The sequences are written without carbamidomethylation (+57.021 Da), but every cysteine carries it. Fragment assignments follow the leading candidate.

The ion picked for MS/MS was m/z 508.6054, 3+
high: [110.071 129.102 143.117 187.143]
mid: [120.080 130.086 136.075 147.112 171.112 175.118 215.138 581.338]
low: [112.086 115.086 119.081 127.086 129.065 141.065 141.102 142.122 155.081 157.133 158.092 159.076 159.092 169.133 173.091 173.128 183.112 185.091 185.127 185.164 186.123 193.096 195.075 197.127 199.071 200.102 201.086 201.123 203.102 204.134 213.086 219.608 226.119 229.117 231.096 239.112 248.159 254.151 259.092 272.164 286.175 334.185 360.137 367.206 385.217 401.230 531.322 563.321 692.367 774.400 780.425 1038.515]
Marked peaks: 147.112 y1 +K, 248.159 y2 +T, 385.217 y3 +H, 581.338 y5 +PV, 780.425 y7 +AQ, 1038.515 y9 +EE, 215.138 b2 +TI, 286.175 b3 +A, 129.102 y1-H2O, 130.086 y1-NH3, 367.206 y3-H2O, 563.321 y5-H2O, 692.367 y6-NH3, 197.127 b2-H2O, 187.143 a2, 334.185 int. PVH, 360.137 int. TEE, 110.071 imm. H
Best match: TIAVTEEAQPVHTK
Confidence in the match: almost certain
Alternative assignments: n/a
Theoretical neutral mass: 1522.7991 Da | Mass error: -3.1 ppm | Explained intensity: 48% | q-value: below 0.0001 | Protein: Uncharacterized protein (PTTT1_LOCUS306, A0A8J9SWR0) | Protein positions: 99-112 | Species: Phaeodactylum tricornutum | Order taken from the database: T1-I2, V4-T5, A8-Q9, P10-V11

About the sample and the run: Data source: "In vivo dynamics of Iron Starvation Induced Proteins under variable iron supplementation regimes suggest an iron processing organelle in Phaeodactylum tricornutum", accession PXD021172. Species: Phaeodactylum tricornutum. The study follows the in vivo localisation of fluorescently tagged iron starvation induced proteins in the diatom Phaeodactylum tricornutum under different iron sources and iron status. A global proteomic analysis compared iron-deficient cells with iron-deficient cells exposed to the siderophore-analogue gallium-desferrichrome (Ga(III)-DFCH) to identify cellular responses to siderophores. Recorded for this sample: material: cells. Protein cleavage by trypsin. The instrument in this experiment was Q Exactive Plus.